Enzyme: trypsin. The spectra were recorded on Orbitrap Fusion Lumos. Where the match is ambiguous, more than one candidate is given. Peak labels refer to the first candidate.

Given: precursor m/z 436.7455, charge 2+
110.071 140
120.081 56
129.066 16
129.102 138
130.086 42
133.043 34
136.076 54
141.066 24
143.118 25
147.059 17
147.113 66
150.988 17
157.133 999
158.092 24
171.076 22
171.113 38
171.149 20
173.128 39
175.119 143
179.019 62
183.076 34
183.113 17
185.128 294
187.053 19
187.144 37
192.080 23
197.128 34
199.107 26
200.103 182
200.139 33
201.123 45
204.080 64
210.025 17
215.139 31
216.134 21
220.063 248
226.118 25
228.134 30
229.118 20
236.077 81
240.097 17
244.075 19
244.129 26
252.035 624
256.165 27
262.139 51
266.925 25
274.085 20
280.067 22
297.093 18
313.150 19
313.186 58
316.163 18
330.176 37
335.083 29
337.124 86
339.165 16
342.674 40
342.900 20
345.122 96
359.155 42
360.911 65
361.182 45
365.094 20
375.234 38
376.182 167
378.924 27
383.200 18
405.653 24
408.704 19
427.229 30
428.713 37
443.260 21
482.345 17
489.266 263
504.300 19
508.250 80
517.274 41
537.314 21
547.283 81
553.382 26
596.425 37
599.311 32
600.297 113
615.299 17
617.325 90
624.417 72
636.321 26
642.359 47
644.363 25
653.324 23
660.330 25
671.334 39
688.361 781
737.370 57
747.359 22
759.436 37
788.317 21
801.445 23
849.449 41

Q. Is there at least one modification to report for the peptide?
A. Yes. To be listed: formylation on S7.

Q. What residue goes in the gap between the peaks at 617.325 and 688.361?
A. A difference of 71.036 is observed; it matches alanine (A), residue mass 71.037.

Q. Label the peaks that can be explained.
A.
157.133	a(2)
688.361	y(6)
185.128	b(2)
489.266	y(4)
200.103	int. AQ
376.182	y(3)
129.102	y(1)-H2O
600.297	y(5)-NH3
617.325	y(5)
147.113	y(1)
313.186	int. IAQ
262.139	y(2)
359.155	y(3)-NH3
130.086	y(1)-NH3
671.334	y(6)-NH3
200.139	int. LN-CO
599.311	y(5)-H2O
228.134	int. LN
427.229	int. AQLN
256.165	b(3)
244.129	y(2)-H2O
801.445	y(7)

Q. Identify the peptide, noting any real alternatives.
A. AIAQLNS[Formyl]K (confidence 90%)